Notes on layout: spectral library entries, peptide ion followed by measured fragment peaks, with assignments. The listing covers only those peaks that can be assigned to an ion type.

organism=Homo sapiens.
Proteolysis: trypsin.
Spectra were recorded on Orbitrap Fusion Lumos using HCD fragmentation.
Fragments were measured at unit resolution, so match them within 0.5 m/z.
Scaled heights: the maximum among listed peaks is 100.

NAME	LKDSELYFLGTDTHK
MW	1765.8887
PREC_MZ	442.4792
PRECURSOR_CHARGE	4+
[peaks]
[147.07, 51] = y1
[242.08, 23] = b2
[284.06, 100] = y2
[339.15, 20] = b3-H2O
[357.20, 22] = b3
[367.19, 22] = y3-H2O
[385.15, 46] = y3
[500.32, 32] = y4
[573.31, 32] = b5
[601.27, 26] = y5
[658.33, 93] = y6
[659.31, 31] = y6 13C
[771.44, 39] = y7
Confidence: firm

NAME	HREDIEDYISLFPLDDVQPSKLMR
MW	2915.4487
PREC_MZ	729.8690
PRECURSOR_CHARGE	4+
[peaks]
[175.11, 14] = y1
[269.64, 24] = b4 2+
[326.06, 31] = b5 2+
[366.18, 19] = y6 2+
[390.78, 12] = b6 2+
[423.25, 13] = b3
[448.23, 78] = b7 2+
[467.17, 15] = y12 3+
[516.00, 14] = y13 3+
[529.67, 31] = b8 2+
[538.22, 21] = b4
[651.25, 24] = b5
[699.85, 69] = y12 2+
[773.42, 33] = y13 2+
[780.37, 16] = b6
[859.61, 29] = y7
[860.52, 18] = y7 13C
[895.42, 100] = b7
[896.39, 36] = b7 13C
[958.54, 34] = y8
[1058.44, 30] = b8
[1073.72, 19] = y9
[1171.58, 12] = b9 or y10-NH3
[1188.63, 25] = y10
[1189.68, 20] = y10 13C
[1240.62, 12] = b21-H2O 2+ or b10-H2O
[1301.81, 18] = y11
[1398.62, 30] = y12
[1399.72, 19] = y12 13C
Confidence: firm

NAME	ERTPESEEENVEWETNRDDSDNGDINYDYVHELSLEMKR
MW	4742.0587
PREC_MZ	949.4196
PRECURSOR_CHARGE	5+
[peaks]
[175.16, 51] = y1
[563.25, 30] = y4
[601.20, 37] = b10 2+
[613.13, 34] = b5
[650.79, 33] = b11 2+
[760.29, 30] = y12 2+
[763.29, 39] = y6
[829.24, 71] = b7
[876.39, 92] = y7
[958.38, 71] = b8
[1005.51, 100] = y8
[1006.54, 61] = y8 13C
[1041.56, 42] = y17 2+
[1087.37, 69] = b9
[1088.51, 45] = b9 13C
[1142.59, 95] = y9
[1143.59, 74] = y9 13C
[1148.77, 69] = y28 3+
[1173.51, 43] = b19 2+
[1201.44, 66] = b10
[1262.56, 29] = y31 3+
[1272.58, 30] = a11
[1274.92, 46] = b21 2+
Confidence: firm